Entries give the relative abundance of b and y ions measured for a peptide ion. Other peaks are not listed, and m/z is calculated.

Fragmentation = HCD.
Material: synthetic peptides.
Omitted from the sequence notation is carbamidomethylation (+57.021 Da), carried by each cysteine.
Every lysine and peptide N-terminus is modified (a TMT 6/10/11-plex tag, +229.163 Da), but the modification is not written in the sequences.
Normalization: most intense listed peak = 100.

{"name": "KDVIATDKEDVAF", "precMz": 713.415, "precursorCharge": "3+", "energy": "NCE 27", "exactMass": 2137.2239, "peak_mz": [166.086, 237.123, 294.218, 351.731, 401.265, 457.807, 493.326, 601.363, 844.513, 902.027, 937.519, 951.561, 987.080, 1153.594, 1224.631, 1337.715, 1436.783], "intensity": [12.12, 12.12, 6.06, 100.00, 36.35, 54.55, 42.42, 75.74, 12.12, 18.18, 12.12, 18.18, 9.09, 12.12, 15.14, 12.12, 18.18], "assignment": ["y1", "y2", "b1++", "b2++", "b3++", "b4++", "b5++", "b7++", "b9++", "b10++", "y6", "b11++", "b12++", "y8", "y9", "y10", "y11"]}

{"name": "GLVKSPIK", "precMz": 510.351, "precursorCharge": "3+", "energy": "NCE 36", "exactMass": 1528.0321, "peak_mz": [287.192, 376.276, 400.276, 428.805, 472.321, 489.360, 499.344, 515.855, 520.847, 565.389, 577.389, 586.413, 621.931, 673.445, 943.634], "intensity": [13.00, 100.00, 24.00, 30.00, 52.98, 13.00, 25.00, 28.00, 5.00, 21.00, 24.00, 83.01, 14.00, 46.00, 6.00], "assignment": ["b1", "y1", "b2", "b4++", "b5++", "y2", "b3", "y5++", "b6++", "y6++", "b7++", "y3", "y7++", "y4", "b5"]}

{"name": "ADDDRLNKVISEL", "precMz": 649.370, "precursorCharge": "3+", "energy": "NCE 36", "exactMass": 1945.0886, "peak_mz": [132.102, 261.145, 301.207, 348.177, 401.698, 416.234, 458.240, 461.261, 515.262, 531.261, 646.288, 650.911, 693.891, 708.425, 743.425, 765.938, 823.452, 917.587, 1029.516, 1031.630, 1144.714], "intensity": [3.00, 1.00, 5.00, 3.00, 10.00, 22.00, 1.00, 1.00, 2.00, 85.01, 25.00, 33.01, 2.00, 100.00, 3.00, 16.00, 4.00, 2.00, 2.00, 2.00, 5.00], "assignment": ["y1", "y2", "b1", "y3", "b5++", "b2", "b6++", "y4", "b7++", "b3", "b4", "y9++", "b8++", "y10++", "b9++", "y11++", "y12++", "y6", "b7", "y7", "y8"]}

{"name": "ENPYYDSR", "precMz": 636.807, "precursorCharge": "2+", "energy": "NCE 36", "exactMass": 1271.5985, "peak_mz": [175.119, 262.151, 359.213, 377.178, 473.256, 540.241, 570.308, 733.372, 800.357, 896.435, 914.400, 1011.462, 1098.494], "intensity": [9.00, 100.00, 13.00, 1.00, 26.00, 1.00, 3.00, 11.00, 8.00, 5.00, 7.00, 39.99, 2.00], "assignment": ["y1", "y2", "b1", "y3", "b2", "y4", "b3", "b4", "y6", "b5", "y7", "b6", "b7"]}

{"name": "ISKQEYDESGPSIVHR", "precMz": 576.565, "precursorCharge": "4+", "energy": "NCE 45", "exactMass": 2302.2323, "peak_mz": [156.593, 175.119, 206.127, 262.669, 312.178, 343.254, 354.711, 383.222, 394.276, 411.246, 430.286, 458.305, 522.826, 524.330, 604.358, 611.362, 661.871, 708.415, 726.393, 765.437, 769.909, 798.419, 852.469, 981.511], "intensity": [5.00, 100.00, 2.00, 2.00, 37.01, 25.00, 11.00, 2.00, 60.99, 54.00, 11.00, 56.01, 96.00, 32.01, 15.00, 70.02, 87.01, 24.00, 12.00, 14.00, 6.00, 4.00, 8.00, 3.00], "assignment": ["y2++", "y1", "y3++", "y4++", "y2", "b1", "y6++", "y7++", "b3++", "y3", "b2", "b4++", "b5++", "y4", "b6++", "y5", "b7++", "y6", "b8++", "y7", "b9++", "b10++", "y8", "y9"]}

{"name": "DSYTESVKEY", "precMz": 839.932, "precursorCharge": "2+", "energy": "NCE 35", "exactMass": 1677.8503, "peak_mz": [345.197, 432.229, 595.292, 668.382, 684.874, 696.340, 749.396, 767.450, 825.383, 854.482, 912.415, 983.525, 1011.483, 1084.572, 1247.636, 1334.668], "intensity": [100.00, 54.98, 37.01, 60.01, 52.00, 29.00, 52.00, 16.00, 49.00, 37.01, 43.99, 24.00, 22.00, 21.00, 8.00, 18.01], "assignment": ["b1", "b2", "b3", "y3", "b8++", "b4", "b9++", "y4", "b5", "y5", "b6", "y6", "b7", "y7", "y8", "y9"]}

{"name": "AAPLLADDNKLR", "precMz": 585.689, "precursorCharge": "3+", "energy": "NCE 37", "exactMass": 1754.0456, "peak_mz": [175.119, 288.203, 301.207, 323.234, 372.244, 380.256, 437.769, 469.297, 495.283, 530.801, 582.381, 587.343, 643.885, 692.411, 695.465, 727.930, 734.432, 759.504, 766.502, 790.974, 874.531, 881.529, 989.558, 996.556, 1060.595, 1173.679, 1286.763, 1383.816], "intensity": [35.01, 4.00, 34.01, 4.00, 66.99, 100.00, 89.99, 4.00, 5.00, 5.00, 41.99, 8.00, 3.00, 37.99, 12.00, 16.00, 8.00, 5.00, 4.00, 9.00, 3.00, 13.00, 4.00, 10.00, 7.00, 4.00, 2.00, 3.00], "assignment": ["y1", "y2", "b1", "y3++", "b2", "y4++", "y5++", "b3", "y6++", "y7++", "b4", "y8++", "y9++", "y10++", "b5", "y11++", "b10++", "y4", "b6", "b11++", "y5", "b7", "y6", "b8", "y7", "y8", "y9", "y10"]}

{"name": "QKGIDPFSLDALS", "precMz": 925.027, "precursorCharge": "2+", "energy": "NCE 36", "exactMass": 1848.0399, "peak_mz": [219.134, 358.229, 549.340, 622.874, 666.390, 715.487, 722.932, 772.508, 780.445, 815.964, 872.506, 885.592, 1000.619], "intensity": [4.26, 6.38, 6.38, 21.27, 19.16, 4.26, 6.38, 4.26, 100.00, 25.53, 2.13, 6.38, 29.79], "assignment": ["y2", "b1", "b6++", "b7++", "b8++", "b2", "b9++", "b3", "b10++", "b11++", "b12++", "b4", "b5"]}

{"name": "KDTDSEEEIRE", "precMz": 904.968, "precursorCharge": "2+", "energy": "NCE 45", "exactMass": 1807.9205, "peak_mz": [148.060, 304.162, 417.246, 503.284, 546.288, 567.806, 587.428, 632.327, 675.331, 696.848, 702.455, 804.373, 891.405, 918.530, 1107.480, 1263.647, 1392.689], "intensity": [5.00, 20.00, 100.00, 9.00, 37.01, 38.99, 18.01, 41.99, 29.00, 27.00, 29.00, 4.00, 70.02, 32.01, 27.00, 7.00, 4.00], "assignment": ["y1", "y2", "y3", "b5++", "y4", "b6++", "b1", "b7++", "y5", "b8++", "b2", "y6", "y7", "b4", "y9", "b7", "b8"]}

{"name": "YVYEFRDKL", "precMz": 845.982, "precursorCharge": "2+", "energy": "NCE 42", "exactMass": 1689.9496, "peak_mz": [393.234, 489.360, 492.302, 601.806, 604.387, 655.365, 780.435, 784.408, 907.556, 931.476, 1036.599, 1199.662, 1202.604, 1298.731], "intensity": [100.00, 62.01, 70.02, 9.00, 13.00, 26.00, 7.00, 39.99, 29.00, 9.00, 9.00, 10.00, 14.00, 14.00], "assignment": ["b1", "y2", "b2", "b7++", "y3", "b3", "b8++", "b4", "y5", "b5", "y6", "y7", "b7", "y8"]}

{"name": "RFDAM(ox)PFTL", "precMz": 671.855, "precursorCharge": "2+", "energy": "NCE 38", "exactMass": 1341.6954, "peak_mz": [132.102, 233.150, 360.206, 380.218, 386.271, 433.723, 477.271, 482.250, 555.784, 648.367, 719.404, 866.439, 1110.560], "intensity": [18.91, 66.19, 47.30, 6.75, 14.86, 100.00, 25.66, 33.77, 31.07, 62.14, 35.13, 28.36, 2.70], "assignment": ["y1", "y2", "b4++", "y3", "b1", "b5++", "y4", "b6++", "b7++", "b3", "b4", "b5", "b7"]}